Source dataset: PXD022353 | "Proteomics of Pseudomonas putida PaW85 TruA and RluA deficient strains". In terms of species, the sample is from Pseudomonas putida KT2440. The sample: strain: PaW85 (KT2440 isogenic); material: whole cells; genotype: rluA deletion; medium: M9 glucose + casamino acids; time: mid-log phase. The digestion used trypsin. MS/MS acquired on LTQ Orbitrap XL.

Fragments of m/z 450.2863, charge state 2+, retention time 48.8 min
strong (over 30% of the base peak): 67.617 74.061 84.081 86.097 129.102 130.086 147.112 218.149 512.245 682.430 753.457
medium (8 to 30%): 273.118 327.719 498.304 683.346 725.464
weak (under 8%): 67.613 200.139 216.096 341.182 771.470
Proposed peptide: KAAQVIAAK
Estimated confidence: secure, 99%
Modifications: none; Chemical formula: C40H74N12O11; Bond coverage: 5 of 8; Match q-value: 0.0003; Source protein: HK97 gp10 family phage protein (BGP82_06920, A0A2S3XEY2); Location: 37-45; Organism: Pseudomonas putida; Order taken from the database: A3-V5, I6-A7
What each peak is: [(147.11, "y1"), (218.15, "y2"), (771.47, "y8"), (200.14, "b2"), (498.30, "b5"), (682.43, "b7"), (753.46, "b8"), (129.10, "y1-H2O"), (130.09, "y1-NH3"), (725.46, "a8"), (84.08, "immonium K-NH3"), (86.10, "immonium L/I")]